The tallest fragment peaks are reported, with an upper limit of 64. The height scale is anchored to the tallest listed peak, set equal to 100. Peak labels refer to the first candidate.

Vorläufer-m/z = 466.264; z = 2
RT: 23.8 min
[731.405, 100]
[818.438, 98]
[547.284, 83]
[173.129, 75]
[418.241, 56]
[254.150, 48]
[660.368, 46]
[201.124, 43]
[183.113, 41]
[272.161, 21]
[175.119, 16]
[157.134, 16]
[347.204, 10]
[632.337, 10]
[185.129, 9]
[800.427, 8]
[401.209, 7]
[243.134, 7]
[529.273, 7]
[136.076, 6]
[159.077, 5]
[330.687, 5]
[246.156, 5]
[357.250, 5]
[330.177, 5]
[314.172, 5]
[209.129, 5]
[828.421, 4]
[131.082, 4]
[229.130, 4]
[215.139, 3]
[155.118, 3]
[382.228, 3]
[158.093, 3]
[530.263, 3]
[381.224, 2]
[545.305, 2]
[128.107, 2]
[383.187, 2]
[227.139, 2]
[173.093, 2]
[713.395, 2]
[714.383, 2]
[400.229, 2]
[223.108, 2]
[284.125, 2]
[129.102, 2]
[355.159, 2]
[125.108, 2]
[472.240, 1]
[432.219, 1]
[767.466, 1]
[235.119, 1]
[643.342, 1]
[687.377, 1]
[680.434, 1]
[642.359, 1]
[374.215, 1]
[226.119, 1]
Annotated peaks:
* 175.119 = y1 +R
* 246.156 = y2 +A
* 347.204 = y3 +T
* 418.241 = y4 +A
* 547.284 = y5 +E
* 660.368 = y6 +L
* 330.687 = y6++
* 731.405 = y7 +A
* 818.438 = y8 +S
* 201.124 = b2 +IS
* 272.161 = b3 +A
* 158.093 = y1-NH3
* 229.130 = y2-NH3
* 330.177 = y3-NH3
* 400.229 = y4-H2O
* 529.273 = y5-H2O
* 530.263 = y5-NH3
* 642.359 = y6-H2O
* 643.342 = y6-NH3
* 713.395 = y7-H2O
* 714.383 = y7-NH3
* 800.427 = y8-H2O
* 183.113 = b2-H2O
* 254.150 = b3-H2O
* 173.129 = a2
* 131.082 = internal-SA-CO
* 157.134 = internal-AL-CO
* 159.077 = internal-SA
* 173.093 = internal-AT
* 185.129 = internal-AL
* 215.139 = internal-LE-CO
* 243.134 = internal-LE
* 314.172 = internal-ALE
Top hit: ISALEATAR (99%)
Modifications: none; Theoretical neutral mass: 930.5134 Da; Share of listed intensity explained: 91%; Bond coverage: 8 of 8

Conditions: The sample: run type: standard. Fragmentation used: HCD. Sample: chemically synthesised peptides.